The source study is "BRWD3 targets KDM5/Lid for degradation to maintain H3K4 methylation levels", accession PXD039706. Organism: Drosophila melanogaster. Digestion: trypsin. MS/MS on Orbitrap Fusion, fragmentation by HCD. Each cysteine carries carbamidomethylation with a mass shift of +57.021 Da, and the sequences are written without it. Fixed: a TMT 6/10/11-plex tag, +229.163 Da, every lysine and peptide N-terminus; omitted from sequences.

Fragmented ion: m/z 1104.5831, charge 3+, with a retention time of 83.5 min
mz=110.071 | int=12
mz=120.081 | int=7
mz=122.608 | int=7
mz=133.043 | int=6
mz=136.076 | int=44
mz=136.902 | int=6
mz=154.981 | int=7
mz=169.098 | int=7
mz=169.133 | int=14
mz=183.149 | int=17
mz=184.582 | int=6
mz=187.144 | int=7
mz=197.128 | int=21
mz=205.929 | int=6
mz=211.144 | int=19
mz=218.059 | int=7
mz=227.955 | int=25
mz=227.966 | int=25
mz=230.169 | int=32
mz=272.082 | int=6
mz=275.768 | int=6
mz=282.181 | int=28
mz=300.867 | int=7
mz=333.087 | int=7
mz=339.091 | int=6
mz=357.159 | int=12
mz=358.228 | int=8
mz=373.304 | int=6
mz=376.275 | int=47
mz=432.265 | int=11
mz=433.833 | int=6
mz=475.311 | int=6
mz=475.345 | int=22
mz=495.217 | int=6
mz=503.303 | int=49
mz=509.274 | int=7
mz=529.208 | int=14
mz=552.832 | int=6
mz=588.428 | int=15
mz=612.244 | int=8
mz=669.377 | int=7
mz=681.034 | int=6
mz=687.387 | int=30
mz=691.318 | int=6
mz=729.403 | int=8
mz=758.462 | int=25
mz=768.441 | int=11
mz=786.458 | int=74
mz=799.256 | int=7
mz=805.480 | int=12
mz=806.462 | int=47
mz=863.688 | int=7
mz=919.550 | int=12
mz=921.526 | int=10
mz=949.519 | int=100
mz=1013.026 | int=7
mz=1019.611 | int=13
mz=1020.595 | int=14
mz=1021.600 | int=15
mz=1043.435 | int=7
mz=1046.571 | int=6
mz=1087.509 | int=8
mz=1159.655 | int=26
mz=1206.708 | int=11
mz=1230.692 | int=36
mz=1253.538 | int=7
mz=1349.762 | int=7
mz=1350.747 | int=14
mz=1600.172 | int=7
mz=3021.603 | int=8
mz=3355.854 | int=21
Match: TTAPSVYPLVPGCSDTSGSSVTLGCLVK - 90%
Modifications: only the fixed ones
Share of listed intensity explained: 57%
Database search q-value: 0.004
Peptide ends: one end was not made by the enzyme
Residues the ladder does not order: T1-T2, P4-S5, V10-S17, G18-V21, T22-L23, G24-C25
Peak assignments: 133.043 Imm-C(cam) | 136.076 Imm-Y | 169.098 internal AP | 169.133 internal VP-CO | 183.149 internal PL-CO | 197.128 internal VP | 211.144 internal PL | 218.059 internal GC | 230.169 cleaved tag | 376.275 y1 | 432.265 b2 | 475.311 a3 | 475.345 y2 | 503.303 b3 | 588.428 y3 | 669.377 b5-H2O | 687.387 b5 | 758.462 a6 | 768.441 b6-H2O | 786.458 b6 | 805.480 y5 | 921.526 a7 | 949.519 b7 | 1019.611 y7 | 1046.571 b8 | 1159.655 b9 | 1349.762 y11